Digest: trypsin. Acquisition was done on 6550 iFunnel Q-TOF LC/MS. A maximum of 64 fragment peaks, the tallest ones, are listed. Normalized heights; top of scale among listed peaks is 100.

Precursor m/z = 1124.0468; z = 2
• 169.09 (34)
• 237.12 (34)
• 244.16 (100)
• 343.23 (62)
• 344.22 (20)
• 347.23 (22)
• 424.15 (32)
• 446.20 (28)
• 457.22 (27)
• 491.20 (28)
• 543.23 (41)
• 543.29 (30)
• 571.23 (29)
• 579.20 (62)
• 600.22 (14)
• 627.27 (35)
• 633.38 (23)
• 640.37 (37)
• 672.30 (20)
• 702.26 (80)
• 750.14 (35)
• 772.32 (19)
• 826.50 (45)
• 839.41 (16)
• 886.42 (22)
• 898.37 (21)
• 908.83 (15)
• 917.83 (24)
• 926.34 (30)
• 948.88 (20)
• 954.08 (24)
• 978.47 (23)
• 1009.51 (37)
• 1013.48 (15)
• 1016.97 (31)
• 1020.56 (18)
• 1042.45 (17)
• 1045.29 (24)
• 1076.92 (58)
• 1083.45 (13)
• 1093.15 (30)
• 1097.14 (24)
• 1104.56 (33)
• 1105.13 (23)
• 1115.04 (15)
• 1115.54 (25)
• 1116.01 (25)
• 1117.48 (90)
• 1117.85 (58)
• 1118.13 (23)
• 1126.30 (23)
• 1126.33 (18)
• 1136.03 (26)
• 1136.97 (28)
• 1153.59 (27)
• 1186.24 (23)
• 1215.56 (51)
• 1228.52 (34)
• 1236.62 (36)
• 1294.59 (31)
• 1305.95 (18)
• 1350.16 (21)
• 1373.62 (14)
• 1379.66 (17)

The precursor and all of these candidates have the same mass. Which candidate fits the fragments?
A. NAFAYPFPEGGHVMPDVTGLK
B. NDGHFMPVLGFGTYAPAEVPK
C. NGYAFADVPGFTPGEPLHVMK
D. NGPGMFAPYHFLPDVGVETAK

Candidate B: NDGHFMPVLGFGTYAPAEVPK. Count the b and y ions that match: 1 for A, 10 for B, 0 for C and 0 for D.

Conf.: 99%
Annotation:
y2+	244.16
b6+	702.26
y3+	343.23
b11+	1215.56
a5+	543.23
y19++	1009.51
y6+	640.37
y12+	1236.62
b4+	424.15
b5+	571.23
p-NH3++	1115.54
b8+	898.37
p-H2O++	1115.04
b13+	1373.62